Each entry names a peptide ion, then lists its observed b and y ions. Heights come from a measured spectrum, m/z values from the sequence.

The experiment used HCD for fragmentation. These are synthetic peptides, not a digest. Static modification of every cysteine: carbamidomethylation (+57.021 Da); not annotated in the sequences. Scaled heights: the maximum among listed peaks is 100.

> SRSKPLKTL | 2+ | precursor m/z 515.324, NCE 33
399.253|100.0 b7 2+
669.404|43.9 b6
449.777|35.2 b8 2+
797.499|31.9 b7
233.150|17.6 y2
459.267|17.6 b4
361.245|8.8 y3
132.102|7.7 y1
335.206|3.3 b6 2+
571.381|3.3 y5
244.140|2.2 b2
331.172|2.2 b3
556.320|2.2 b5
278.664|1.1 b5 2+

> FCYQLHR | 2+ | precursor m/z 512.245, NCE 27
716.384|100.0 y5
438.711|43.0 y6 2+
308.106|39.0 b2
553.320|26.0 y4
312.178|19.0 y2
425.262|19.0 y3
876.414|18.0 y6
175.119|16.0 y1
358.696|6.0 y5 2+
471.170|4.0 b3
599.228|4.0 b4
849.371|4.0 b6
712.312|2.0 b5

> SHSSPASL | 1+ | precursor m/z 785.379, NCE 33
225.098|100.0 b2
387.224|54.0 y4
399.162|42.0 b4
312.130|41.0 b3
474.256|19.0 y5
567.252|14.0 b6
654.284|9.0 b7
698.347|6.0 y7

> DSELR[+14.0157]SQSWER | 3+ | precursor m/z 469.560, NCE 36
538.286|100.0 y8 2+
602.807|69.0 y9 2+
175.119|41.0 y1
577.273|31.0 y4
792.363|28.0 y6
646.323|22.0 y10 2+
481.744|20.0 y7 2+
490.241|18.0 y3
203.066|15.0 b2
304.162|13.0 y2
705.331|4.0 y5

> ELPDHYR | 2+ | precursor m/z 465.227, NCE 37
475.241|100.0 y3
687.321|75.0 y5
344.164|53.0 y5 2+
590.268|50.0 y4
175.119|27.0 y1
338.182|25.0 y2
295.638|8.0 y4 2+
243.134|3.0 b2
400.706|1.0 y6 2+